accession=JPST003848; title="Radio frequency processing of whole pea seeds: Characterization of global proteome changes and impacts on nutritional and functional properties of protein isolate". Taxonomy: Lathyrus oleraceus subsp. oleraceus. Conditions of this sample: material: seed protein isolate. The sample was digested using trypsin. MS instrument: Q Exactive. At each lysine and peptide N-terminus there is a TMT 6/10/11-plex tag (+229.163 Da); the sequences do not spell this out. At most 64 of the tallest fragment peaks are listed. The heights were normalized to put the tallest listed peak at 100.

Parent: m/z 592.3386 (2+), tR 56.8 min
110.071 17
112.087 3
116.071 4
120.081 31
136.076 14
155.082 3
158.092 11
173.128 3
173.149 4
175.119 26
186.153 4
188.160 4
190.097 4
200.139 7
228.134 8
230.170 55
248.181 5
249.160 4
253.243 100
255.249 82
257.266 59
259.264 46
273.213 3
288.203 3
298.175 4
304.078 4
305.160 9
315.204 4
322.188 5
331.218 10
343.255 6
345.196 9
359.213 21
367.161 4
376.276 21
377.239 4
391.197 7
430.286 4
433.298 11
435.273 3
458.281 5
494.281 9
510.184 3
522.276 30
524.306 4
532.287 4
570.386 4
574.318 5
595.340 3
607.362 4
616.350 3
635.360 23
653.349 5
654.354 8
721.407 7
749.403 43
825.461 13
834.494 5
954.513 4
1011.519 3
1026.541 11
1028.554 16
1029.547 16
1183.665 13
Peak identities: 112.087 (immonium R-17) | 120.081 (immonium F) | 136.076 (immonium Y) | 158.092 (y1-17) | 175.119 (y1) | 230.170 (whole tag) | 305.160 (y2-17) | 322.188 (y2) | 331.218 (a1) | 359.213 (b1) | 391.197 (YIN internal) | 435.273 (y3) | 494.281 (a2) | 522.276 (b2) | 532.287 (y4-17) | 607.362 (a3) | 635.360 (b3) | 721.407 (a4) | 749.403 (b4) | 825.461 (y6) | 1183.665 (prec)
Sequence: EYINIFR (prob. 0.98)
Modifications: only the fixed ones; Elemental formula: C53[13C]4H87N12[15N]O14; Explained intensity: 39%; Bond coverage: 6 of 6; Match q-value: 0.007; Protein match: Sucrose-phosphatase (KIW84_062492, A0A9D4W606); Location: 335-341; Species: Pisum sativum